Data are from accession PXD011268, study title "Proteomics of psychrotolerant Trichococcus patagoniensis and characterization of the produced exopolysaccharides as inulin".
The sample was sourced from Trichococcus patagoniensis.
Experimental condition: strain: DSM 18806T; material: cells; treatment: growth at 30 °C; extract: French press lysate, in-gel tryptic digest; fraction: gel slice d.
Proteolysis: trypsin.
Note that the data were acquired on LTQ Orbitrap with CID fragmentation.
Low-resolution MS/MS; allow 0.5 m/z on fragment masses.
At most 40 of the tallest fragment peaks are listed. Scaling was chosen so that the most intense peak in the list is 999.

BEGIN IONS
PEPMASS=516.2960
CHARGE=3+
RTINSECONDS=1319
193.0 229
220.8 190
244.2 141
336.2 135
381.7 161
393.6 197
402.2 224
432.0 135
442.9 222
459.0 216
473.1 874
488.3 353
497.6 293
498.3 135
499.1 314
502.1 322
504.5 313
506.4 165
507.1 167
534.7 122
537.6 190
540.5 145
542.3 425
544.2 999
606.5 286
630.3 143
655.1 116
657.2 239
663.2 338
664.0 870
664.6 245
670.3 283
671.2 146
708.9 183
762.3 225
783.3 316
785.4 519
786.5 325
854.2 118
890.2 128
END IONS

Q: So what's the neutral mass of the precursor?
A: With 1.00728 as the proton mass, (m/z − 1.00728) × 3 = 1545.866 Da.

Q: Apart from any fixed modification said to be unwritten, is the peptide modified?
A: No modification to report.

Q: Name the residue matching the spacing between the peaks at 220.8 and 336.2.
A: The gap is 115.4, which matches aspartate (D), residue mass 115.0.

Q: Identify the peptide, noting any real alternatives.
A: GYDKAKVGALAANIR [almost certain]

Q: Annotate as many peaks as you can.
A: 193.0 is a2, 220.8 is b2, 336.2 is b3, 381.7 is b7 2+, 393.6 is y8 2+, 402.2 is y3, 442.9 is y9 2+ or y13 3+, 473.1 is y4, 502.1 is b10 2+, 507.1 is y10 2+ or a5, 537.6 is b11 2+, 542.3 is y11 2+, 544.2 is y5, 606.5 is y12 2+, 630.3 is b13 2+, 657.2 is y6, 663.2 is b6, 664.0 is y13 2+, 762.3 is b7, 785.4 is y8, 786.5 is y8 M+1

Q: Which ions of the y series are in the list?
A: y3, y4, y5, y6, y8, y11, y12 and y13.

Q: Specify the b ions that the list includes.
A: b2, b3, b6, b7, b10, b11 and b13.

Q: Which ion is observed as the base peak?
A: m/z 544.2 is identified as y5, representing the last 5 residues (AANIR), charge 1+.

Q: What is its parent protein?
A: Large ribosomal subunit protein uL6 (rplF, A0A2T5IP81), residues 135 to 149.